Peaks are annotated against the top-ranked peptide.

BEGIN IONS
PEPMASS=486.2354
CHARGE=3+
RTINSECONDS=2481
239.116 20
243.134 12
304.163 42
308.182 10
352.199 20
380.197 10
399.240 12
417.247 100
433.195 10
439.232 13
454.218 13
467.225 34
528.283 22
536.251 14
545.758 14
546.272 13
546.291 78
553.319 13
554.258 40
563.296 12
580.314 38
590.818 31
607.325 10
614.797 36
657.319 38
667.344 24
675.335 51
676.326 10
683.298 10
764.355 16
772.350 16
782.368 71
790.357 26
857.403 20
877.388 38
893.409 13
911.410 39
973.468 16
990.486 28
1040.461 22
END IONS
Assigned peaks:
m/z 239.116: int. TH
m/z 243.134: int. EI
m/z 304.163: y2
m/z 352.199: int. LTH
m/z 399.240: y3-H2O
m/z 417.247: y3
m/z 439.232: a4
m/z 467.225: b4
m/z 528.283: y4-H2O
m/z 546.291: y4
m/z 580.314: b5
m/z 614.797: y10^2
m/z 657.319: y5-H2O
m/z 667.344: b6
m/z 675.335: y5
m/z 764.355: b7-H2O
m/z 772.350: y6-H2O
m/z 782.368: b7
m/z 790.357: y6
m/z 877.388: y7
m/z 893.409: b8-H2O
m/z 911.410: b8
m/z 990.486: y8
m/z 1040.461: b9
Best match: DLTHLSDEEIER, probability 99%
Modified residues: none
Elemental formula: C60H97N17O25
Monoisotopic mass: 1455.6842 Da
Backbone bonds with an ion: 8 of 11
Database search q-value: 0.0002
Residues the ladder does not order: D1-L2, T3-H4, E11-R12

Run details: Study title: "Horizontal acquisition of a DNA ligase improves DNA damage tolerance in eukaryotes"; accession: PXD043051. The biological source of the sample is Adineta vaga. Sample conditions: material: whole animal soluble protein extract. The enzyme used for digestion was trypsin. MS used: timsTOF Pro.